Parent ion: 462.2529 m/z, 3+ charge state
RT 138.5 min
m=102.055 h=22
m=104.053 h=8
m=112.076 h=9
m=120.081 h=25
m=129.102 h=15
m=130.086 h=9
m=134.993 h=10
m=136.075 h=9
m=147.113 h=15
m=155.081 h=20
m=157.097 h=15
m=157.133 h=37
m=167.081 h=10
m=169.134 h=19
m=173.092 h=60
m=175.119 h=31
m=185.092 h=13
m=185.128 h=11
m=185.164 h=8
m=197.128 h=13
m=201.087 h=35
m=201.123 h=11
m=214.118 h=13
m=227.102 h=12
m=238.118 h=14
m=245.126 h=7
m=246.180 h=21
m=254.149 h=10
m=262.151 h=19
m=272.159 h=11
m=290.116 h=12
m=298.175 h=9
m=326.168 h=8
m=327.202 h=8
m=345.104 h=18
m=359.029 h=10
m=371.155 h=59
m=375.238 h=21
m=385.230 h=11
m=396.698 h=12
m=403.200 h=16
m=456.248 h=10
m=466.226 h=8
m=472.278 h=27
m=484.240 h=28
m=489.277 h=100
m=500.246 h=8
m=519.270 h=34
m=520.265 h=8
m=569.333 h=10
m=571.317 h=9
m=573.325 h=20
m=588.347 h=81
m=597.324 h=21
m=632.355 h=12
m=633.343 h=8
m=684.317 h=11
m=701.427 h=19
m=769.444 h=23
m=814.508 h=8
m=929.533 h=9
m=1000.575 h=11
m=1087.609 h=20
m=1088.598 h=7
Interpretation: AEPSADLLVNLSR
Conf.: 99%
Molecular formula: C59H101N17O21 | Mass error: +0.8 ppm | Source protein: Single Ig IL-1-related receptor (SIGIRR, Q6IA17) | Taxon: Homo sapiens | Measured neutral mass: 1383.737 Da | Order taken from the database: A1-E2
Labelled peaks: 102.055 immonium E | 173.092 a_2 | 175.119 y_1 | 201.087 b_2 | 245.126 y_2-NH3 | 262.151 y_2 | 327.202 internal LVN | 371.155 internal PSAD | 375.238 y_3 | 456.248 p-H2O+++ | 484.240 internal PSADL | 489.277 y_4 | 571.317 y_5-NH3 | 588.347 y_5 | 597.324 internal PSADLL | 684.317 b_7 | 701.427 y_6 | 814.508 y_7 | 929.533 y_8 | 1000.575 y_9 | 1087.609 y_10

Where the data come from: The biological material was derived from Homo sapiens. The sample: material: colorectal tissue, microdissected cells (FFPE); clinical group: adenoma. Protein cleavage by trypsin. Ion dissociation was performed by HCD.